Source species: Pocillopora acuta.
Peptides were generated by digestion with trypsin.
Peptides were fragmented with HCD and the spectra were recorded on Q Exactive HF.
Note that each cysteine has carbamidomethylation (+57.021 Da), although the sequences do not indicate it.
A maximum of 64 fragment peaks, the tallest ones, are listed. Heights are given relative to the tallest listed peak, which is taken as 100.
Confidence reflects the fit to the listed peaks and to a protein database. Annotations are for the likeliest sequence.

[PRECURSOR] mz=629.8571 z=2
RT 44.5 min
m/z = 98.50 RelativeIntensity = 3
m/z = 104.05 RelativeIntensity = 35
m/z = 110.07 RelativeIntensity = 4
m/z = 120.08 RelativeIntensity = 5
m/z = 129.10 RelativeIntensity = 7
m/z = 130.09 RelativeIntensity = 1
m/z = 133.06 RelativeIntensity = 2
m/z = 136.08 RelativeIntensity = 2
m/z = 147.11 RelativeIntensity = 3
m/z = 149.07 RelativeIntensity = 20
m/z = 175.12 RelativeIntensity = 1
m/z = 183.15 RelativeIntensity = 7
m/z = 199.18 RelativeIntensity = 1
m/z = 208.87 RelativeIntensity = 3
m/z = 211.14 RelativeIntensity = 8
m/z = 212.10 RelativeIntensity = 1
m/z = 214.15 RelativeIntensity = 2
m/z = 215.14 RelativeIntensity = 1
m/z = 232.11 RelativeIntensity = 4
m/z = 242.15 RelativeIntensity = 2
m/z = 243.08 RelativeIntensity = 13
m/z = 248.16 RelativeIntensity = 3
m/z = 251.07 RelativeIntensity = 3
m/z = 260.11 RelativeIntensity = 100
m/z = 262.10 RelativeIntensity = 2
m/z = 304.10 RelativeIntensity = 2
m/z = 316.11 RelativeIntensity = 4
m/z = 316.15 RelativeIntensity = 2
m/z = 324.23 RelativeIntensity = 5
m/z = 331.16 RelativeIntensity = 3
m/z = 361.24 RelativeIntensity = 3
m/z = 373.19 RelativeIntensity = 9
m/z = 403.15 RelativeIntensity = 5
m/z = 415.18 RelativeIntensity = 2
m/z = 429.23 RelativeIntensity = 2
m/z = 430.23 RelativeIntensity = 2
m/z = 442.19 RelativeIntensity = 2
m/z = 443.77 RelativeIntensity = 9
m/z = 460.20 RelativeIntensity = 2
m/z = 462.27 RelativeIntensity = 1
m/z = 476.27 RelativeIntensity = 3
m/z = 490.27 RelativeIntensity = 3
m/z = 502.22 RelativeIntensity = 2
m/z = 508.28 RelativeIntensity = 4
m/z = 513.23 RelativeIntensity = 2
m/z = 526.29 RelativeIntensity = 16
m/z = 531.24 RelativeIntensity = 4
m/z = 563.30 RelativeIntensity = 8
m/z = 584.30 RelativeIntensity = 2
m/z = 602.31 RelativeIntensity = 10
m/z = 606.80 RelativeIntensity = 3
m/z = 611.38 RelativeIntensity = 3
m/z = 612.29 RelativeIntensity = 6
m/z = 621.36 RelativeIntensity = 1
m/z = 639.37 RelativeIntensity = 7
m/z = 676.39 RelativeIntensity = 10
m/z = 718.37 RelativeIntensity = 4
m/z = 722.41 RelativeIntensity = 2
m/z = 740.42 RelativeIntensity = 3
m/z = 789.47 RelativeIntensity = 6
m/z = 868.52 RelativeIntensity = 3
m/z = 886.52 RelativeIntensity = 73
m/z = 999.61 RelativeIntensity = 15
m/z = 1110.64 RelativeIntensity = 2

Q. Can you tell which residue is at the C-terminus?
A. Lysine, symbol K.

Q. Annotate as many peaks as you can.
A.
104.05  Imm-M
129.10  y1-H2O+
130.09  y1-NH3+
147.11  y1+
183.15  int(IP-CO)
211.14  int(IP)
214.15  int(QI-CO)
215.14  int(IT)
232.11  a2+
242.15  int(QI)
243.08  b2-NH3+
248.16  y2+
260.11  b2+
316.15  int(LSD)
324.23  int(IPL)
361.24  y3+
373.19  b3+
429.23  int(LLSD)
443.77  y8++
476.27  y4+
526.29  int(PLLSD)
563.30  y5+
639.37  int(PLLSDI)
676.39  y6+
789.47  y7+
868.52  y8-H2O+
886.52  y8+
999.61  y9+
1110.64  y10-NH3+

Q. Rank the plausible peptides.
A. MQIPLLSDITK
How sure: secure, 99%

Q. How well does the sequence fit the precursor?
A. The m/z calculates to 629.8574, so the error is -0.5 ppm.

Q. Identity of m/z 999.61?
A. Ion: y9+. m/z: 999.61. Corresponds to the last 9 residues (IPLLSDITK), charge 1+.